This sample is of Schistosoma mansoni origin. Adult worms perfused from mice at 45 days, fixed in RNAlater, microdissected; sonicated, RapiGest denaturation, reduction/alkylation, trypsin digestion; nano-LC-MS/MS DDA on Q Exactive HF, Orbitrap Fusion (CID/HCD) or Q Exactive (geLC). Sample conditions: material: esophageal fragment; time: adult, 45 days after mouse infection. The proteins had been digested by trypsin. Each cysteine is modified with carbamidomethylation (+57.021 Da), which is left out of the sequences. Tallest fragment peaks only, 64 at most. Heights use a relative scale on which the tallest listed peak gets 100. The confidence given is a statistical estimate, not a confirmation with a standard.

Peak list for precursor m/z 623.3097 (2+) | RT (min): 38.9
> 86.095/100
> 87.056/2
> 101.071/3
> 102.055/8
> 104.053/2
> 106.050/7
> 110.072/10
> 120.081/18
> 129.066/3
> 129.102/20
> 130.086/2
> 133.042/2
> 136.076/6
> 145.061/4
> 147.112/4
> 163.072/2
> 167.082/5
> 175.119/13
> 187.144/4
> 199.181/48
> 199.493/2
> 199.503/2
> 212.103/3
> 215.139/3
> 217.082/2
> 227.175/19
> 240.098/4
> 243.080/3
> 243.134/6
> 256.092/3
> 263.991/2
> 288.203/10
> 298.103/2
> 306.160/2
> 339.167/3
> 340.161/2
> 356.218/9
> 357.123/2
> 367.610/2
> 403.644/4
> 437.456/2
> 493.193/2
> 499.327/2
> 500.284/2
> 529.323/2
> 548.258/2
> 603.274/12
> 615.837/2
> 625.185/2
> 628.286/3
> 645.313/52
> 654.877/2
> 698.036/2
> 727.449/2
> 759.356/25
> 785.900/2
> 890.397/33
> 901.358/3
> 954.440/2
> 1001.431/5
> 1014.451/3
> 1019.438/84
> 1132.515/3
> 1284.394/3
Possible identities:
#1 IIEMNPNQMR, 0.99
PTMs: none
Formula: C51H88N16O16S2
Mass error: +3.4 ppm
Explained peaks:
  175.119 y1
  306.160 y2
  548.258 y4
  645.313 y5
  759.356 y6
  890.397 y7
  1019.438 y8
  1132.515 y9
  227.175 b2
  356.218 b3
  628.286 y5-17
  1001.431 y8-18
  199.181 a2
  212.103 NP internal
  215.139 IE-28 internal
  243.134 IE internal
  340.161 PNQ internal
  86.095 immonium L/I
  87.056 immonium N
  101.071 immonium Q
  102.055 immonium E
  104.053 immonium M